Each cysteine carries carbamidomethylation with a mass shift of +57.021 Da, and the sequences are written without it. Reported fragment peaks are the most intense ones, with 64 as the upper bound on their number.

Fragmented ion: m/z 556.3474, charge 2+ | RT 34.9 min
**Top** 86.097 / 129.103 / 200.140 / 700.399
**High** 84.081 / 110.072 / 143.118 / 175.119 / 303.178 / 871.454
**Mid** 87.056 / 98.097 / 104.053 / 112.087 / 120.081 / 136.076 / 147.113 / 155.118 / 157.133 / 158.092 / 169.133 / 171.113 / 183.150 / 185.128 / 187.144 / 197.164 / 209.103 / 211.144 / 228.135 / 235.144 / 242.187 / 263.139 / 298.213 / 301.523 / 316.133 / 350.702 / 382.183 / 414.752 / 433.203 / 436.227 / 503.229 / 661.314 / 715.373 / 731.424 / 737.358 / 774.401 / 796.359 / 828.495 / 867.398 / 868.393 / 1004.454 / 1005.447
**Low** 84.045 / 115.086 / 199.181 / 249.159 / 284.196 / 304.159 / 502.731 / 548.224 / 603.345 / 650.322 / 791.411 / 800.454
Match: GLIKPLVSER (0.99)
Mods: none; Formula: C50H90N14O14; Calculated mass: 1110.6761 Da; Bonds covered: 6 of 9; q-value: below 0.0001; Measured neutral mass: 1110.680 Da; Residues whose order the peaks leave open: G1-L2, L6-S8
Assignments: [(175.119, "y(1)"), (304.159, "y(2)"), (603.345, "y(5)"), (700.399, "y(6)"), (350.702, "y(6)²⁺"), (828.495, "y(7)"), (414.752, "y(7)²⁺"), (171.113, "b(2)"), (284.196, "b(3)"), (158.092, "y(1)-NH3"), (143.118, "a(2)"), (84.045, "immonium E-H2O"), (84.081, "immonium K-NH3"), (86.097, "immonium L/I"), (112.087, "immonium R-NH3")]
Probable co-eluting peptide: KLPLIDEER (2+), giving b(2) 242.187, y(3) 433.203, y(5) 661.314, y(6) 774.401, y(7) 871.454

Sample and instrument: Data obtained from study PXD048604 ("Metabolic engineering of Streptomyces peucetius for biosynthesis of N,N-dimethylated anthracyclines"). Biological source: Streptomyces peucetius subsp. caesius. Digestion of the proteins employed trypsin. Run on Q Exactive HF, fragmented with HCD.